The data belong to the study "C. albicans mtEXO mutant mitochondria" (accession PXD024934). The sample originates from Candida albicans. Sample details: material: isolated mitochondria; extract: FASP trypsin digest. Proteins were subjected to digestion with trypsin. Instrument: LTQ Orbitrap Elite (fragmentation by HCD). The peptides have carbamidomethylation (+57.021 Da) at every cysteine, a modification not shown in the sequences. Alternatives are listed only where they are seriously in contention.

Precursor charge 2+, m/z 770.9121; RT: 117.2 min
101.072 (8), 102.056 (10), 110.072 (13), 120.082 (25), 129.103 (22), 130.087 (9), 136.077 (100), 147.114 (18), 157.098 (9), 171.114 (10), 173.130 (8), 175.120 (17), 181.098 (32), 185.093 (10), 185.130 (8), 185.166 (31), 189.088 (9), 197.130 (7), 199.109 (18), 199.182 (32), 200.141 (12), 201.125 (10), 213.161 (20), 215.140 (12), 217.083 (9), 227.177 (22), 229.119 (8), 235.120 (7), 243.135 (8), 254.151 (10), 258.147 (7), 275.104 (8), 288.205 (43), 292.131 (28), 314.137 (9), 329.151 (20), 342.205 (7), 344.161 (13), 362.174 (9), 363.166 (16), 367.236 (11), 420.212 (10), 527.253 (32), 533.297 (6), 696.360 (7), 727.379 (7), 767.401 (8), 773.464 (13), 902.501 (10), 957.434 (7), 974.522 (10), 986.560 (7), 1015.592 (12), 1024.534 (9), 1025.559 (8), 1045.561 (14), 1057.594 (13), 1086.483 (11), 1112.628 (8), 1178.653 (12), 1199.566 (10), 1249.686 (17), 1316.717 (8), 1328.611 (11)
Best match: YQAYLEELKDIR
Confidence: confident
Monoisotopic mass: 1539.7933 Da; Error: +10.6 ppm; Intensity explained: 31%; Protein: Cytochrome c oxidase subunit 6, mitochondrial (COX6, A0A1D8PH08); Residues: 122-133; Species: Candida albicans; Measured neutral mass: 1539.810 Da; Termini: one end was not made by the enzyme; Order not shown by the fragments: Y1-Q2, E7-D10
Annotated peaks: 175.120 [y1] | 288.205 [y2] | 773.464 [y6] | 902.501 [y7] | 1015.592 [y8] | 1178.653 [y9] | 1249.686 [y10] | 292.131 [b2] | 363.166 [b3] | 275.104 [b2-NH3] | 101.072 [imm. Q] | 102.056 [imm. E] | 136.077 [imm. Y]